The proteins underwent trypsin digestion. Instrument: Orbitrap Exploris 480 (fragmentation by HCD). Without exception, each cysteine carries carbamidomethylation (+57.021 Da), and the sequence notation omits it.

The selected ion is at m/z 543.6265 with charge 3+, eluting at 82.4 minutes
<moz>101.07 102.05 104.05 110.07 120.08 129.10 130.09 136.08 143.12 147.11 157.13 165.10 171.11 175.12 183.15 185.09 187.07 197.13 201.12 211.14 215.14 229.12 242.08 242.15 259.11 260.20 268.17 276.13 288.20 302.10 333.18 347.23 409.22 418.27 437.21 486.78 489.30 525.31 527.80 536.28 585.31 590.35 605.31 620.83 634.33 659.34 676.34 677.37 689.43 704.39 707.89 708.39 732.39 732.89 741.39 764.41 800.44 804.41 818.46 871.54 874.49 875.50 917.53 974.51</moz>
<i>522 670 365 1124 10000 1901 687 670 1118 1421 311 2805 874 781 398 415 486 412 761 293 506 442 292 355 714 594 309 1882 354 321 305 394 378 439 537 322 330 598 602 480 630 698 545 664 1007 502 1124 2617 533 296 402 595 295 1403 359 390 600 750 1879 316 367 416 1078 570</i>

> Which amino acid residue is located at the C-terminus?
That is lysine (K).

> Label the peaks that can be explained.
147.11 y1 +K
260.20 y2 +L
347.23 y3 +S
418.27 y4 +A
489.30 y5 +A
590.35 y6 +T
689.43 y7 +V
818.46 y8 +E
917.53 y9 +V
527.80 y10^2+ +H
585.31 y11^2+ +D
620.83 y12^2+ +A
677.37 y13^2+ +L
741.39 y14^2+ +Q
276.13 b2 +FQ
129.10 y1-H2O
130.09 y1-NH3
201.12 y4-NH3^2+
732.39 y14-H2O^2+
259.11 b2-NH3
676.34 b13-H2O^2+
732.89 b14-H2O^2+
187.07 internal-AD
229.12 internal-VE
242.15 internal-QL
101.07 Q immonium
102.05 E immonium
110.07 H immonium
120.08 F immonium

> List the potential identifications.
FQLADHVEVTAASLK
Confidence: near certain

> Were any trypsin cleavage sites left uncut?
No site was missed.

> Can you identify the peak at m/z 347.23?
The annotation at m/z 347.23 is y3, which stands for the last 3 residues (SLK), charge 1+.

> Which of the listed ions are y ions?
y1, y2, y3, y4, y5, y6, y7, y8, y9, y10, y11, y12, y13 and y14.

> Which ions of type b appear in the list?
b2.